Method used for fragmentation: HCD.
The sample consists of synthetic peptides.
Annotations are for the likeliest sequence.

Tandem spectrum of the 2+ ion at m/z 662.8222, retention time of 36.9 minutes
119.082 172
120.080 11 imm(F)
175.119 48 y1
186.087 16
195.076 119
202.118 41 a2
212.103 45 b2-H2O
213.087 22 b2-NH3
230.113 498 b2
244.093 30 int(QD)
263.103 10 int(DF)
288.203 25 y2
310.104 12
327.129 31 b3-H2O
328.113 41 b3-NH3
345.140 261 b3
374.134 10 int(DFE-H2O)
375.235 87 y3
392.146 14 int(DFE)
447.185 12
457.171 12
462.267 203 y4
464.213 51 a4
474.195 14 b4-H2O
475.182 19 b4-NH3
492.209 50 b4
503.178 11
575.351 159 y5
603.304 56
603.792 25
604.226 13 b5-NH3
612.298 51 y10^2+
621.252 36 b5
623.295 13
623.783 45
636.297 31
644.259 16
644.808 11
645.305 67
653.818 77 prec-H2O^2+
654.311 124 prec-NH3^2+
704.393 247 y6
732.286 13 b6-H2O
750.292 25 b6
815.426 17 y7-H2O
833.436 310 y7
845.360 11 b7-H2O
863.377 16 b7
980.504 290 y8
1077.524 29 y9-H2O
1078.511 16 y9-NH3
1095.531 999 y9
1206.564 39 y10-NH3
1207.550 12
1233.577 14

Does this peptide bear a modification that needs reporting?
The answer is no.

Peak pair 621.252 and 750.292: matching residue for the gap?
The gap equals 129.040 and corresponds to glutamate (E), which has a residue mass of 129.043.

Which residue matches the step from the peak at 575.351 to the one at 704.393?
A gap of 129.042 fits glutamate (E), residue mass 129.043.

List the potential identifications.
TQDFEELSSIR
Assignment confidence: firm

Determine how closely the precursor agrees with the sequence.
Taking 662.8226 as the calculated m/z, the error equals -0.6 ppm.

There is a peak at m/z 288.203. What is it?
Ion y2 is the peak at m/z 288.203: the last 2 residues (IR), charge 1+.

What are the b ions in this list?
b2, b3, b4, b5, b6 and b7.

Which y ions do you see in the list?
y1, y2, y3, y4, y5, y6, y7, y8, y9 and y10.